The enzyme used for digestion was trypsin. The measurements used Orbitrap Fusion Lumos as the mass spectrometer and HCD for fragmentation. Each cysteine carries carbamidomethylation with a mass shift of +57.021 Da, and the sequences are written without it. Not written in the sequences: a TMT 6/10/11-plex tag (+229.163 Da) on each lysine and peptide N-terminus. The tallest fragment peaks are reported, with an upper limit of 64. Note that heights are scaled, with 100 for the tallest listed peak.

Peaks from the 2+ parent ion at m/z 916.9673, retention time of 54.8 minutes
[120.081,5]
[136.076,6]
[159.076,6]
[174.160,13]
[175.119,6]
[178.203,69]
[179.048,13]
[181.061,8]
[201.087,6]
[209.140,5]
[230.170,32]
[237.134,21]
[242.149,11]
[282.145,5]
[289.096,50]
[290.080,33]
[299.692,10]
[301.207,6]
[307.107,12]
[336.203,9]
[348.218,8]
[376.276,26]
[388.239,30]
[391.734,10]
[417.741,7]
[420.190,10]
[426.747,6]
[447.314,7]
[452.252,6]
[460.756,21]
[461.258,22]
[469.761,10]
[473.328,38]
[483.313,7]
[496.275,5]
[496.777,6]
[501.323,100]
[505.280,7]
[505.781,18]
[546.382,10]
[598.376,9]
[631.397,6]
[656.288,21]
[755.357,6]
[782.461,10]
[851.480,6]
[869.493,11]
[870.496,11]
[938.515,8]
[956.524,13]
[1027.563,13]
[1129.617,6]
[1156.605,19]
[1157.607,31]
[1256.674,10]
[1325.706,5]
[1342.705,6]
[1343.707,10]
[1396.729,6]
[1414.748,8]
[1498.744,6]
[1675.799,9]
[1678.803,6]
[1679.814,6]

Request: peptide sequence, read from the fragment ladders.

The precursor m/z of 916.9673 at charge 2+ translates to a neutral mass of 1831.920 Da.

y series | from C-terminus | start H2O + H+ (19.018):
y1 179.048: +160.030 = C(+57.02)
y2 307.107: +128.059 = Q
y3 420.190: +113.083 = L/I
From the end of the y ladder to the whole peptide (MH+): 1412.74 = a stretch that the mass alone does not identify

Here is the b series, read from the N-terminus and starting from a proton (1.007):
b1 301.207: +300.200 = A with the terminal +229.16
b2 388.239: +87.032 = S
b3 501.323: +113.084 = L/I
b4 598.376: +97.053 = P
b6 782.461: +184.085 = possibly P + S (order not shown)
b7 869.493: +87.032 = S
b8 956.524: +87.031 = S
b9 1027.563: +71.039 = A
b10 1156.605: +129.042 = E
b12 1342.705: +186.100 = possibly S + V (order not shown)

Joining the ladders at b 1342.705 and y 420.190: 71.04 = A

Sequence with mass gaps: ASLP<gap 184.085>SSAE<gap 186.100>ALQC. Each L may be isoleucine.

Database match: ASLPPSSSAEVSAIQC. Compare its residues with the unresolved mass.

The gap of 184.085 is PS, calculated 184.085.
The gap of 186.100 is VS, calculated 186.100.
Its calculated mass is 1831.919 Da, and the precursor gives 1831.920.

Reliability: almost certain
Assignments: y1 at 179.048, intact tag at 230.170, internal PPS at 282.145, y2-H2O at 289.096, y2-NH3 at 290.080, b1 at 301.207, y2 at 307.107, b2 at 388.239, y3 at 420.190, a3 at 473.328, b3-H2O at 483.313, b3 at 501.323, b4 at 598.376, b6 at 782.461, b7-H2O at 851.480, b7 at 869.493, b7+i at 870.496, b8-H2O at 938.515, b8 at 956.524, b9 at 1027.563, b10 at 1156.605, b12 at 1342.705